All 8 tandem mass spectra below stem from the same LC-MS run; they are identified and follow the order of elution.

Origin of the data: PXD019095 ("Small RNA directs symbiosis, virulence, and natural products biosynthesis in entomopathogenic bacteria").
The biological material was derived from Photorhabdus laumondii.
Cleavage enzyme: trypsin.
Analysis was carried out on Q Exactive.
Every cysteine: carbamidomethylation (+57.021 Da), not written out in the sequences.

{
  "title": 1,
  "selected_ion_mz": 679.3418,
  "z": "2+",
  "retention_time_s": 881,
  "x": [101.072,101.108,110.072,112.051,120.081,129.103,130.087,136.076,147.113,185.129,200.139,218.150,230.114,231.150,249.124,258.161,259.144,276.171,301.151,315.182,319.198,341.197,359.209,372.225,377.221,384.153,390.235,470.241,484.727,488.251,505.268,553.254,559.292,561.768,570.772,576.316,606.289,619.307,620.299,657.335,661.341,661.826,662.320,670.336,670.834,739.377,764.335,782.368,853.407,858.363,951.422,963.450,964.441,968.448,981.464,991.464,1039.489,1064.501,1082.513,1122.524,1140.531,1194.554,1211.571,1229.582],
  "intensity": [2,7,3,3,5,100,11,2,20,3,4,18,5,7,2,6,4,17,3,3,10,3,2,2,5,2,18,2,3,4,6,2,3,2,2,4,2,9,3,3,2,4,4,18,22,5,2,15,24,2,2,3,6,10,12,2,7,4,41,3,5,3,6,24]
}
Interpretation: KFTQAYNDATAK [firm]
Modified residues: none | Neutral mass: 1356.669 Da | Order taken from the database: Q4-A5, N7-D8
Fragment assignments:
147.113	y(1) +K
218.150	y(2) +A
319.198	y(3) +T
390.235	y(4) +A
619.307	y(6) +ND
782.368	y(7) +Y
981.464	y(9) +QA
1082.513	y(10) +T
1229.582	y(11) +F
276.171	b(2) +KF
377.221	b(3) +T
576.316	b(5) +QA
739.377	b(6) +Y
968.448	b(8) +ND
484.727	b(8)²⁺
1039.489	b(9) +A
1140.531	b(10) +T
570.772	b(10)²⁺
1211.571	b(11) +A
606.289	b(11)²⁺
129.103	y(1)-H2O
130.087	y(1)-NH3
200.139	y(2)-H2O
372.225	y(4)-H2O
301.151	y(6)-H2O²⁺
963.450	y(9)-H2O
964.441	y(9)-NH3
1064.501	y(10)-H2O
258.161	b(2)-H2O
259.144	b(2)-NH3
359.209	b(3)-H2O
488.251	b(4)-NH3
559.292	b(5)-NH3
951.422	b(8)-NH3
1122.524	b(10)-H2O
561.768	b(10)-H2O²⁺
1194.554	b(11)-NH3
101.108	a(1)
670.336	precursor-H2O²⁺
670.834	precursor-NH3²⁺
230.114	internal TQ
249.124	internal FT
101.072	imm(Q)
120.081	imm(F)
136.076	imm(Y)
620.299	y(6) M+1

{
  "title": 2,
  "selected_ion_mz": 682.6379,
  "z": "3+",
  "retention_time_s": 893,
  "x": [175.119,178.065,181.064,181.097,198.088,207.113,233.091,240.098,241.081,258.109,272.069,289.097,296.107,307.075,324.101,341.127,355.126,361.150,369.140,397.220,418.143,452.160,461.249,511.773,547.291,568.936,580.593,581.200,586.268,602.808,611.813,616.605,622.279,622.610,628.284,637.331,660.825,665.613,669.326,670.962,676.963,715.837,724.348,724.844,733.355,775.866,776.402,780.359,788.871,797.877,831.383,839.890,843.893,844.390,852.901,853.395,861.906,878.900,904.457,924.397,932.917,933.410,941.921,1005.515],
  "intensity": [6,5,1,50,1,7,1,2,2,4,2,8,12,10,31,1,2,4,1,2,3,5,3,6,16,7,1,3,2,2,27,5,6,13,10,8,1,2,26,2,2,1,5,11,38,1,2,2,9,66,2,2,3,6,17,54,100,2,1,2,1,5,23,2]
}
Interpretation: YCQEQDEATQRPYTTR [firm]
Modified residues: only the fixed ones | Neutral mass: 2044.892 Da | Order taken from the database: P12-T15
Fragment assignments:
175.119	y(1) +R
637.331	y(5)
397.220	y(6)²⁺ +R
461.249	y(7)²⁺ +Q
511.773	y(8)²⁺ +T
547.291	y(9)²⁺ +A
611.813	y(10)²⁺ +E
669.326	y(11)²⁺ +D
733.355	y(12)²⁺ +Q
797.877	y(13)²⁺ +E
861.906	y(14)²⁺ +Q
941.921	y(15)²⁺ +C
628.284	y(15)³⁺
324.101	b(2) +YC
452.160	b(3) +Q
581.200	b(4) +E
776.402	y(6)-NH3
904.457	y(7)-NH3
1005.515	y(8)-NH3
602.808	y(10)-H2O²⁺
724.348	y(12)-H2O²⁺
724.844	y(12)-NH3²⁺
788.871	y(13)-H2O²⁺
852.901	y(14)-H2O²⁺
853.395	y(14)-NH3²⁺
932.917	y(15)-H2O²⁺
933.410	y(15)-NH3²⁺
296.107	a(2)
676.963	precursor-NH3³⁺
240.098	internal QE-H2O
258.109	internal QE
289.097	internal CQ
418.143	internal CQE

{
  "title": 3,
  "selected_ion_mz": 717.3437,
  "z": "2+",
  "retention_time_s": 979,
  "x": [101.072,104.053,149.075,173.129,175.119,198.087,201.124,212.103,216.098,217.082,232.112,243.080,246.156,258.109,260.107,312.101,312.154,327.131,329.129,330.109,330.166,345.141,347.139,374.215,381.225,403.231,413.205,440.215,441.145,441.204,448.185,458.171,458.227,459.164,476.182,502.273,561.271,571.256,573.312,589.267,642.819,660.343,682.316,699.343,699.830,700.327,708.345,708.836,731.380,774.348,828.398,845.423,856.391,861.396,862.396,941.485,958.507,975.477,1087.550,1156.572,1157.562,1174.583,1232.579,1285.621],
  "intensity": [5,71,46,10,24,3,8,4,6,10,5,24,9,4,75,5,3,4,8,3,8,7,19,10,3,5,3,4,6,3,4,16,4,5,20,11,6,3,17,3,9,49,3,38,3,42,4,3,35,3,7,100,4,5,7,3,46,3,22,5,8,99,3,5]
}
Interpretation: MQSEINASAQQAR [firm]
Modified residues: none | Neutral mass: 1432.673 Da | Order taken from the database: M1-Q2
Fragment assignments:
175.119	y(1) +R
246.156	y(2) +A
374.215	y(3) +Q
502.273	y(4) +Q
573.312	y(5) +A
660.343	y(6) +S
731.380	y(7) +A
845.423	y(8) +N
958.507	y(9) +I
1087.550	y(10) +E
1174.583	y(11) +S
260.107	b(2) +MQ
347.139	b(3) +S
476.182	b(4) +E
589.267	b(5) +I
774.348	b(7) +NA
828.398	y(8)-NH3
941.485	y(9)-NH3
1156.572	y(11)-H2O
1157.562	y(11)-NH3
1285.621	y(12)-NH3
642.819	y(12)-H2O²⁺
243.080	b(2)-NH3
329.129	b(3)-H2O
330.109	b(3)-NH3
458.171	b(4)-H2O
571.256	b(5)-H2O
232.112	a(2)
448.185	a(4)
561.271	a(5)
708.345	precursor-H2O²⁺
708.836	precursor-NH3²⁺
198.087	internal QS-H2O
216.098	internal QS
217.082	internal SE
312.154	internal SEI-H2O
327.131	internal QSE-H2O
330.166	internal SEI
345.141	internal QSE
458.227	internal QSEI
101.072	imm(Q)
104.053	imm(M)

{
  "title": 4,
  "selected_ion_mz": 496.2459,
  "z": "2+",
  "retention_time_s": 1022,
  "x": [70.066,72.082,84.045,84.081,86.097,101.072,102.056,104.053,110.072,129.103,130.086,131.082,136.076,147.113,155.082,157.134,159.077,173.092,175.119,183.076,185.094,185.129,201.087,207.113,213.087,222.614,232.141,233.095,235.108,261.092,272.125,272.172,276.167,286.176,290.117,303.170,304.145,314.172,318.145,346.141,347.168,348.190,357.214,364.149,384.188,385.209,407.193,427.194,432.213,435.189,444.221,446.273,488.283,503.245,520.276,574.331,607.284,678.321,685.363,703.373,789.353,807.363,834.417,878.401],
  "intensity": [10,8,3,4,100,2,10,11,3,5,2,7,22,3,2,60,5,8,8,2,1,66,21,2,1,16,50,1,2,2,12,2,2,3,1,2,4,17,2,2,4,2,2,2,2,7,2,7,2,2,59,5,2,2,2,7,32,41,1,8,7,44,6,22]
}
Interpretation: LAEAYPDGR [firm]
Modified residues: none | Neutral mass: 990.477 Da | Order taken from the database: none
Fragment assignments:
175.119	y(1) +R
232.141	y(2) +G
347.168	y(3) +D
444.221	y(4) +P
222.614	y(4)²⁺
607.284	y(5) +Y
304.145	y(5)²⁺
678.321	y(6) +A
807.363	y(7) +E
878.401	y(8) +A
185.129	b(2) +LA
314.172	b(3) +E
385.209	b(4) +A
427.194	y(4)-NH3
789.353	y(7)-H2O
157.134	a(2)
286.176	a(3)
357.214	a(4)
173.092	internal AE-CO
183.076	internal AE-H2O
185.094	internal PD-CO
201.087	internal AE
207.113	internal AY-CO
213.087	internal PD
235.108	internal AY
272.125	internal AEA
346.141	internal EAY-H2O
364.149	internal EAY
435.189	internal AEAY
70.066	imm(P)
84.045	imm(E-H2O)
86.097	imm(L/I)
102.056	imm(E)
136.076	imm(Y)

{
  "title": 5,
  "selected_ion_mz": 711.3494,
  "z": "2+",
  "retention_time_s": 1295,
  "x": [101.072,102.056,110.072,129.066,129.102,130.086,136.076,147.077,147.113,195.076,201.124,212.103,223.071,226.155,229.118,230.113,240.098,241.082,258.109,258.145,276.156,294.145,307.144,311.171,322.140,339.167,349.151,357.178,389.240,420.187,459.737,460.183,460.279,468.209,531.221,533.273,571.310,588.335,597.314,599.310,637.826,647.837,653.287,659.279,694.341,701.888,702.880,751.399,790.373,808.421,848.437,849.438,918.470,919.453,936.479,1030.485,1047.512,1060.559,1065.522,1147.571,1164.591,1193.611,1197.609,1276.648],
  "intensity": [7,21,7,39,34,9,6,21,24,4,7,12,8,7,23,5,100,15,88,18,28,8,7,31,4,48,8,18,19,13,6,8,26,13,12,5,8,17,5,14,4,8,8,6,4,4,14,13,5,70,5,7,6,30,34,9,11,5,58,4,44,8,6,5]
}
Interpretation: EQVEQGYQAIEK [firm]
Modified residues: none | Neutral mass: 1420.684 Da | Order taken from the database: E1-Q2
Fragment assignments:
147.113	y(1) +K
276.156	y(2) +E
389.240	y(3) +I
460.279	y(4) +A
588.335	y(5) +Q
751.399	y(6) +Y
808.421	y(7) +G
936.479	y(8) +Q
1065.522	y(9) +E
1164.591	y(10) +V
258.109	b(2) +EQ
357.178	b(3) +V
129.102	y(1)-H2O
130.086	y(1)-NH3
258.145	y(2)-H2O
571.310	y(5)-NH3
918.470	y(8)-H2O
919.453	y(8)-NH3
459.737	y(8)-H2O²⁺
1047.512	y(9)-H2O
1147.571	y(10)-NH3
637.826	y(11)-H2O²⁺
240.098	b(2)-H2O
241.082	b(2)-NH3
339.167	b(3)-H2O
468.209	b(4)-H2O
653.287	b(6)-H2O
102.056	a(1)
230.113	a(2)
201.124	internal VE-CO
229.118	internal VE
349.151	internal QGY
420.187	internal GYQA
101.072	imm(Q)
136.076	imm(Y)

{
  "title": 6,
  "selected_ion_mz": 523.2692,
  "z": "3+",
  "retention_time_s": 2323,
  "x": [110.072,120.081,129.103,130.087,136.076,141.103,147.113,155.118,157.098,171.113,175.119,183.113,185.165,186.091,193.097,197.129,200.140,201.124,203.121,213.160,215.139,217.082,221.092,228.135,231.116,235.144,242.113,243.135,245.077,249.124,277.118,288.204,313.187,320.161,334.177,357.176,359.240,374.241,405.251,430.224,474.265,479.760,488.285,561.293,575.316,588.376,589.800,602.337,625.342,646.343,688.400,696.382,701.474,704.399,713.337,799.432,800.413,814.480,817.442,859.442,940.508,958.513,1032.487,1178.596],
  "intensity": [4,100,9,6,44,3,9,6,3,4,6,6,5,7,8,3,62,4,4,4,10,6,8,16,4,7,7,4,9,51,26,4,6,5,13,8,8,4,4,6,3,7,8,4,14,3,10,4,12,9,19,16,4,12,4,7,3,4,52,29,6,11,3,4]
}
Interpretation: FELGYVYAHNNIK [firm]
Modified residues: none | Neutral mass: 1566.786 Da | Order taken from the database: F1-E2, N11-I12
Fragment assignments:
147.113	y(1) +K
374.241	y(3) +NI
488.285	y(4) +N
625.342	y(5) +H
696.382	y(6) +A
859.442	y(7) +Y
430.224	y(7)²⁺
958.513	y(8) +V
479.760	y(8)²⁺
561.293	y(9)²⁺ +Y
1178.596	y(10) +G
589.800	y(10)²⁺
646.343	y(11)²⁺ +L
277.118	b(2) +FE
129.103	y(1)-H2O
130.087	y(1)-NH3
249.124	a(2)
171.113	internal LG
193.097	internal GY-CO
200.140	internal NI-CO
215.139	internal EL-CO
221.092	internal GY
228.135	internal NI
243.135	internal EL
320.161	internal GYV
334.177	internal LGY
110.072	imm(H)
120.081	imm(F)
136.076	imm(Y)

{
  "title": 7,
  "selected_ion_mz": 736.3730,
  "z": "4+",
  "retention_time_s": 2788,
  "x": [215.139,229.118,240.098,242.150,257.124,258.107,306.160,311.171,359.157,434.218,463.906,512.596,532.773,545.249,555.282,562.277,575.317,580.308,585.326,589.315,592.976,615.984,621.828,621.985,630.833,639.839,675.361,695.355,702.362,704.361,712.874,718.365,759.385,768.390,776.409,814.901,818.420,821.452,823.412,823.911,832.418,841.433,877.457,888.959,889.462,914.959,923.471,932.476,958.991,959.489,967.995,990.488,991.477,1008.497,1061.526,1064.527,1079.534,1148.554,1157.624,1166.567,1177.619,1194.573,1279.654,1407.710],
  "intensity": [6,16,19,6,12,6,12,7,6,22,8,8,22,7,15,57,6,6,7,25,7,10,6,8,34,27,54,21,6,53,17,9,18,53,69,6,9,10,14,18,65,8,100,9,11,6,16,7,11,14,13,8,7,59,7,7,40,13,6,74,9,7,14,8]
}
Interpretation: EVIKDVHGGEITEQQLSAMTTIQQMR [firm]
Modified residues: none | Neutral mass: 2941.463 Da | Order taken from the database: E1-V2, I3-D5, V6-H7, G8-E10, M25-R26
Fragment assignments:
306.160	y(2) +MR
434.218	y(3) +Q
562.277	y(4) +Q
675.361	y(5) +I
776.409	y(6) +T
877.457	y(7) +T
1008.497	y(8) +M
1079.534	y(9) +A
1166.567	y(10) +S
1279.654	y(11) +L
1061.526	y(19)²⁺
229.118	b(2) +EV
585.326	b(5) +IKD
821.452	b(7) +VH
532.773	b(10)²⁺ +GGE
1177.619	b(11) +I
589.315	b(11)²⁺
639.839	b(12)²⁺ +T
1407.710	b(13) +E
704.361	b(13)²⁺
768.390	b(14)²⁺ +Q
512.596	b(14)³⁺
832.418	b(15)²⁺ +Q
555.282	b(15)³⁺
888.959	b(16)²⁺ +L
592.976	b(16)³⁺
932.476	b(17)²⁺ +S
621.985	b(17)³⁺
967.995	b(18)²⁺ +A
545.249	y(4)-NH3
759.385	y(6)-NH3
990.488	y(8)-H2O
991.477	y(8)-NH3
1148.554	y(10)-H2O
580.308	b(11)-H2O²⁺
630.833	b(12)-H2O²⁺
695.355	b(13)-H2O²⁺
823.412	b(15)-H2O²⁺
823.911	b(15)-NH3²⁺
958.991	b(18)-H2O²⁺
959.489	b(18)-NH3²⁺
215.139	internal IT
240.098	internal EQ-H2O
242.150	internal QL
257.124	internal QQ
258.107	internal EQ
359.157	internal TEQ
889.462	b(16)²⁺ M+1

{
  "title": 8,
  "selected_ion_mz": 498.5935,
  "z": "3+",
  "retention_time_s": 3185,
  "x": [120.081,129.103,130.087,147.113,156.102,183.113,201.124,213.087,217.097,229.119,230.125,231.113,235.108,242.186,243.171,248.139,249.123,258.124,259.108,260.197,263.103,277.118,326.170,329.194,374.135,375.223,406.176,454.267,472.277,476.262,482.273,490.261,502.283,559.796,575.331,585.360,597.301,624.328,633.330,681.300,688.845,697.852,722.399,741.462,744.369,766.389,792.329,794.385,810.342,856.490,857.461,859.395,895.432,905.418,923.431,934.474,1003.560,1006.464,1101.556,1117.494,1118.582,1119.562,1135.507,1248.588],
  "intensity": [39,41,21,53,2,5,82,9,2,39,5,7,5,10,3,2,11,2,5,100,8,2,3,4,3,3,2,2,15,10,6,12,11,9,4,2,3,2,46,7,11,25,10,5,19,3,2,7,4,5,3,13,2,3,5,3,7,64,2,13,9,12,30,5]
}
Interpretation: VEFDFDRIPDLK [firm]
Modified residues: none | Neutral mass: 1492.759 Da | Order taken from the database: none
Fragment assignments:
147.113	y(1) +K
260.197	y(2) +L
375.223	y(3) +D
472.277	y(4) +P
585.360	y(5) +I
741.462	y(6) +R
856.490	y(7) +D
1003.560	y(8) +F
502.283	y(8)²⁺
1118.582	y(9) +D
559.796	y(9)²⁺
633.330	y(10)²⁺ +F
697.852	y(11)²⁺ +E
229.119	b(2) +VE
129.103	y(1)-H2O
130.087	y(1)-NH3
242.186	y(2)-H2O
243.171	y(2)-NH3
454.267	y(4)-H2O
624.328	y(10)-H2O²⁺
688.845	y(11)-H2O²⁺
201.124	a(2)
213.087	internal PD
235.108	internal FD-CO
249.123	internal EF-CO
259.108	internal EF-H2O
263.103	internal FD
277.118	internal EF
326.170	internal IPD
482.273	internal DRIP
120.081	imm(F)
230.125	b(2) M+1